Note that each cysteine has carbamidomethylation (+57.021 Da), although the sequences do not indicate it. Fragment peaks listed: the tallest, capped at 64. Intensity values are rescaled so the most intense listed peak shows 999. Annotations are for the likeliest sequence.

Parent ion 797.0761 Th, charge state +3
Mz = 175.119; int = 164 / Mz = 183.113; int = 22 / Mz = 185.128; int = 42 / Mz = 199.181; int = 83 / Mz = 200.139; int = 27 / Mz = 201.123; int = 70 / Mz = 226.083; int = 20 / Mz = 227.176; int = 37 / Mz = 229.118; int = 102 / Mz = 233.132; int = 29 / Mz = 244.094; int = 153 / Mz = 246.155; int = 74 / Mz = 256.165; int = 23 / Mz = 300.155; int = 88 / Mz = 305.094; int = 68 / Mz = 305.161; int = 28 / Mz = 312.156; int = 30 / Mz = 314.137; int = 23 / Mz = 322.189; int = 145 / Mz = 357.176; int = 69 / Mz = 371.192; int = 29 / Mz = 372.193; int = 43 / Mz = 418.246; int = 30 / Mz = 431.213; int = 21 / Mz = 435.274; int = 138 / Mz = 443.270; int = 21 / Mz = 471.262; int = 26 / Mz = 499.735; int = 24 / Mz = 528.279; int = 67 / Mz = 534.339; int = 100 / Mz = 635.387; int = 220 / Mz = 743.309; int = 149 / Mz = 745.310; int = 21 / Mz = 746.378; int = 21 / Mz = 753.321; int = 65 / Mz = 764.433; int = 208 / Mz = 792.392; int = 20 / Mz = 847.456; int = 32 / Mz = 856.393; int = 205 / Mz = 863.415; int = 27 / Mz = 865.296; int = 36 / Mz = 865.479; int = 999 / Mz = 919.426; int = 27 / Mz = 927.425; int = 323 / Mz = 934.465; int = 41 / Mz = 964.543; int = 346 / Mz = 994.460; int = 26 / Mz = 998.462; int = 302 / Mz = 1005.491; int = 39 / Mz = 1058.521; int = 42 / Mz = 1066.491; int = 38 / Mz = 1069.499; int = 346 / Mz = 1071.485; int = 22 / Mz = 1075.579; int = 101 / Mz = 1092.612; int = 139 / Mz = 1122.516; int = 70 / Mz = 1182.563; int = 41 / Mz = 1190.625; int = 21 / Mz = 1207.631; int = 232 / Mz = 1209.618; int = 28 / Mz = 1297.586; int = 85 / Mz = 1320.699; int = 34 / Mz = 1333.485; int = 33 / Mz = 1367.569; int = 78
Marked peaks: 175.119: y1 | 322.189: y2 | 435.274: y3 | 534.339: y4 | 635.387: y5 | 764.433: y6 | 865.479: y7 | 964.543: y8 | 1092.612: y9 | 1207.631: y10 | 1320.699: y11 | 743.309: b6 | 856.393: b7 | 927.425: b8 | 998.462: b9 | 499.735: b9²⁺ | 1069.499: b10 | 1182.563: b11 | 1297.586: b12 | 305.161: y2-NH3 | 418.246: y3-NH3 | 847.456: y7-H2O | 1075.579: y9-NH3 | 1190.625: y10-NH3 | 792.392: b7-CH4SO | 934.465: b9-CH4SO | 919.426: b17-H2O²⁺ | 233.132: a2 | 183.113: internal-IS-H2O | 185.128: internal-LA | 201.123: internal-IS | 229.118: internal-LD | 244.094: internal-DQ | 256.165: internal-LAA | 300.155: internal-ALD | 357.176: internal-LDQ | 371.192: internal-AALD | 431.213: internal-VTET
Likeliest peptide: M(+15.99)ISHEELAAALDQVTETVIFR
ID confidence: confident, 98%
Elemental formula: C104H169N27O35S
Precursor error: +2.9 ppm
Matched intensity: 83%
Bonds covered: 15 of 20
Protein's organism: Sordaria macrospora

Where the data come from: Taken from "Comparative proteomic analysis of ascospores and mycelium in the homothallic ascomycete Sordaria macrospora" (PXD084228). The sample originates from Sordaria macrospora. Experimental condition: genotype: wild type; medium: SWG medium. Enzymatic digestion was performed using trypsin. Instrument and fragmentation method: Q Exactive HF, HCD.